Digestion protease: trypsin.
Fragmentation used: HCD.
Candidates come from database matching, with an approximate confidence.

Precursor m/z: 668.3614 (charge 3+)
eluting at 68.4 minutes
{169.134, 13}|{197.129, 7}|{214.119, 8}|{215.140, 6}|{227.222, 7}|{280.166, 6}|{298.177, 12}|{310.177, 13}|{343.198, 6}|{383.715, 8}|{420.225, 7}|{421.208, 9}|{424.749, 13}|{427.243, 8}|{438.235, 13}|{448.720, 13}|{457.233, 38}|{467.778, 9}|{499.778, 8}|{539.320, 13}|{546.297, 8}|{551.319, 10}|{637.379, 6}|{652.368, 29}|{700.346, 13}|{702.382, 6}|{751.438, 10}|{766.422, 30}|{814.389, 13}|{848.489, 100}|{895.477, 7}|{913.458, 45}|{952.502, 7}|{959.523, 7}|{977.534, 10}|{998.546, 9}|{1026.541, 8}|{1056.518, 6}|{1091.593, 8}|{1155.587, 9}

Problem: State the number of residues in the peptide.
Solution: The peptide is 17 residues long.

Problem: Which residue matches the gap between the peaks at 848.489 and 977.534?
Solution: Peak-to-peak difference 129.045; matches glutamate (E), residue mass 129.043.

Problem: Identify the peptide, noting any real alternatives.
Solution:
1. VNGRPLEM[Oxidation]IEPVTLQYK, 0.99

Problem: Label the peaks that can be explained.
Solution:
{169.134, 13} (internal PV-CO)|{197.129, 7} (internal PV)|{214.119, 8} (b2)|{215.140, 6} (internal TL)|{227.222, 7} (n/a)|{280.166, 6} (internal PVT-H2O)|{298.177, 12} (internal PVT)|{310.177, 13} (y2)|{343.198, 6} (internal TLQ)|{383.715, 8} (b7++)|{420.225, 7} (y3-H2O)|{421.208, 9} (y3-NH3)|{424.749, 13} (y7++)|{427.243, 8} (b4)|{438.235, 13} (y3)|{448.720, 13} (b8-NH3++)|{457.233, 38} (b8++)|{467.778, 9} (n/a)|{499.778, 8} (n/a)|{539.320, 13} (internal PVTLQ)|{546.297, 8} (n/a)|{551.319, 10} (y4)|{637.379, 6} (b6)|{652.368, 29} (y5)|{700.346, 13} (n/a)|{702.382, 6} (internal PVTLQY)|{751.438, 10} (y6)|{766.422, 30} (b7)|{814.389, 13} (n/a)|{848.489, 100} (y7)|{895.477, 7} (y15++)|{913.458, 45} (b8)|{952.502, 7} (y16++)|{959.523, 7} (y8-H2O)|{977.534, 10} (y8)|{998.546, 9} (a9)|{1026.541, 8} (b9)|{1056.518, 6} (n/a)|{1091.593, 8} (b10-CH4SO)|{1155.587, 9} (b10)

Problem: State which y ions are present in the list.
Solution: y2, y3, y4, y5, y6, y7, y8, y15 and y16.

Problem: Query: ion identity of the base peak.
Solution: It is y7 at m/z 848.489: the last 7 residues (PVTLQYK), charge 1+.